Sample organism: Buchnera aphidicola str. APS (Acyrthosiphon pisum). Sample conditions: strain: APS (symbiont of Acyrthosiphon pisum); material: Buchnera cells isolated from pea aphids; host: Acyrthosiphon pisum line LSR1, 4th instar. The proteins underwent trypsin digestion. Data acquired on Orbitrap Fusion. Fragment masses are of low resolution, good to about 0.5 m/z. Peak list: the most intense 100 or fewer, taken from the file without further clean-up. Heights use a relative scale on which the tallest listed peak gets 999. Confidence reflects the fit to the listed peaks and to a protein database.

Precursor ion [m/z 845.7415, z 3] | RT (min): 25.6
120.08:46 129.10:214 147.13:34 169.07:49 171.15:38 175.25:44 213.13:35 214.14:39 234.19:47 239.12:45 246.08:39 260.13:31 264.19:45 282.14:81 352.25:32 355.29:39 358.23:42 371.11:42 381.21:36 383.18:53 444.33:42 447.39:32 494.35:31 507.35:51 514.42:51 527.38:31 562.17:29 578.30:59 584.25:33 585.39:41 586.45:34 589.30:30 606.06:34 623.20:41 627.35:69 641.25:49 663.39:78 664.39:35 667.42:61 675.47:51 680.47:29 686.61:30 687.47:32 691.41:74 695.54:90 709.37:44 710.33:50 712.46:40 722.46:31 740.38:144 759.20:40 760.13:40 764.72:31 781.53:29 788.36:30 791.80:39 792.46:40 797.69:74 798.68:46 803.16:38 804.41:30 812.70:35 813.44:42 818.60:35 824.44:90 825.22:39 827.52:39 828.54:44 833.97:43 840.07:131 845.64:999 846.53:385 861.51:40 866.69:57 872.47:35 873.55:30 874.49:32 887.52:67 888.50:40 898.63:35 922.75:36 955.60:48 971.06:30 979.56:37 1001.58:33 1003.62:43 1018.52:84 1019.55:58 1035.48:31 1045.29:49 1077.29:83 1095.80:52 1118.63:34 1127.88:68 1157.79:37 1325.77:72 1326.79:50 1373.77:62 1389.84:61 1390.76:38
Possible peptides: {"GSHTGSNVFMKPASDGTGIIAGGAM(+15.99)R": "99%"}
PTMs: oxidation on M25; Chemical formula: C105H171N33O36S2; Calculated mass: 2534.2006 Da; Precursor error: +0.8 ppm; Share of listed intensity explained: 27%; Protein match: Small ribosomal subunit protein uS5 (rpsE, P57574)
Assigned peaks: 120.08 imm. F; 175.25 y1+; 282.14 b3+; 383.18 b4+; 444.33 b9++; 507.35 y5+; 578.30 y6+; 641.25 b7+; 691.41 y7+; 695.54 y15++; 740.38 b8+; 797.69 y24+++; 840.07 parent-H2O+++; 861.51 y9+; 866.69 b18++; 887.52 b9+; 888.50 b9+ 13C; 898.63 y18++; 979.56 b20++; 1001.58 y11-H2O+; 1018.52 b10+; 1019.55 y11+; 1077.29 y22++; 1127.88 y23++; 1389.84 y15+; 1390.76 y15+ 13C